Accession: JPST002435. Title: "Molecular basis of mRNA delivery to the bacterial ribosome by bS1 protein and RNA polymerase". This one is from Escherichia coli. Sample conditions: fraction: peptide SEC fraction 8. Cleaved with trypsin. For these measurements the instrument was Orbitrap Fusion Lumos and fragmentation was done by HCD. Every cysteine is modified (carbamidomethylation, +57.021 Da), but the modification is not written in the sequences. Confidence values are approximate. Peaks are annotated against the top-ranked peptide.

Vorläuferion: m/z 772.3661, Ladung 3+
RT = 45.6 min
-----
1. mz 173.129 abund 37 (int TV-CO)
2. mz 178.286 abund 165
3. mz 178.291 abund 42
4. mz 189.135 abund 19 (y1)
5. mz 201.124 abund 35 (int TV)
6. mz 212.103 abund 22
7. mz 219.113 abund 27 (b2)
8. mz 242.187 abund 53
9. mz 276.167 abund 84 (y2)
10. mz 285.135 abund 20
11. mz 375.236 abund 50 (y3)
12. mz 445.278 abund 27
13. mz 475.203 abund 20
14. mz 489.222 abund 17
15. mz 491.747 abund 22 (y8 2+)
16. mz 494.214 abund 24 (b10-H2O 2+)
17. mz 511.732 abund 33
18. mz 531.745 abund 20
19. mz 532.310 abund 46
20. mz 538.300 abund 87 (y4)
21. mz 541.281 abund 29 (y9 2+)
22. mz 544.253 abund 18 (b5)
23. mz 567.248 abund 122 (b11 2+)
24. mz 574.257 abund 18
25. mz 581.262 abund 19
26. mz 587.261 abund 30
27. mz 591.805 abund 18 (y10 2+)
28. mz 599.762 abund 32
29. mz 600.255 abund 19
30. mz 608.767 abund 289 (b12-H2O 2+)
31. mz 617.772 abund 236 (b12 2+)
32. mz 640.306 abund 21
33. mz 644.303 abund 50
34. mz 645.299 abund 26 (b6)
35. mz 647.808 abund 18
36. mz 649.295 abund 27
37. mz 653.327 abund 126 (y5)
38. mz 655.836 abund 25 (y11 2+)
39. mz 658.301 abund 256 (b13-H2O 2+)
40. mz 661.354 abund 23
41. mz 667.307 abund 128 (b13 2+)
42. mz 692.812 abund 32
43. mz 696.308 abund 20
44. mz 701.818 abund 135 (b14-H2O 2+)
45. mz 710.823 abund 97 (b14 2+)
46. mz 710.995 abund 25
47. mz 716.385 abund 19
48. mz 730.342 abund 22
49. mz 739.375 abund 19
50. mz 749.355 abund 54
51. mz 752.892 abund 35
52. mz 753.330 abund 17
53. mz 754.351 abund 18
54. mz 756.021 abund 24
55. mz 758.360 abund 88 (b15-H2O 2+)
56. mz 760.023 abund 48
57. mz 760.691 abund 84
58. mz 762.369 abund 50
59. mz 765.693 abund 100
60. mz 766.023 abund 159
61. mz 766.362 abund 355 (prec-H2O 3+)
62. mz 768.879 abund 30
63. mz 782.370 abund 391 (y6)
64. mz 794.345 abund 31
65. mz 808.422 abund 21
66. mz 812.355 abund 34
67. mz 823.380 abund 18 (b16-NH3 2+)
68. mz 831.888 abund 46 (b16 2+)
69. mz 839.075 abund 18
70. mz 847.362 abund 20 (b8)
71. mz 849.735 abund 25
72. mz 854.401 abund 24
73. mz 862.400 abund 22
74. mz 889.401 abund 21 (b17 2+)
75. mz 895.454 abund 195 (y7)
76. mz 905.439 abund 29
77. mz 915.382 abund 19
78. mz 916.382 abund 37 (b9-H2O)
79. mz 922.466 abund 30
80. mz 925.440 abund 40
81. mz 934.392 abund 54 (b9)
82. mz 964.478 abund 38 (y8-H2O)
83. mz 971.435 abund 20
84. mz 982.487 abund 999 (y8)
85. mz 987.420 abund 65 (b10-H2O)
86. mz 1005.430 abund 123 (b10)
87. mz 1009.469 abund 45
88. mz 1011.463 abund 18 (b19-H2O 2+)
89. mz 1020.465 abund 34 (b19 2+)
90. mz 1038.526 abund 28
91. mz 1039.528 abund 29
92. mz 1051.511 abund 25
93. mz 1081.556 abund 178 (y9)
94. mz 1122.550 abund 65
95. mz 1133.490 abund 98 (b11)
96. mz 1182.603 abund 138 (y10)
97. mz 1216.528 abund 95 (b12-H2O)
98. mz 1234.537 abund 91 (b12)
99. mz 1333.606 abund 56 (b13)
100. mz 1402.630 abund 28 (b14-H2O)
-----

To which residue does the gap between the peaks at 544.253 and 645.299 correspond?
The gap amounts to 101.046; the matching residue is threonine (T) at residue mass 101.048.

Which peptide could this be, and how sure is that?
FASTHTDSSAQTVSLEDYVSR[Methyl] [90%]

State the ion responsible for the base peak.
The ion y8 gives the peak at m/z 982.487; it corresponds to the last 8 residues (SLEDYVSR), charge 1+.

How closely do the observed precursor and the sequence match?
The theoretical m/z is 772.3644, which gives an error of +2.2 ppm.

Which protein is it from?
Chaperone protein HtpG (htpG, P0A6Z5), residues 402 to 422.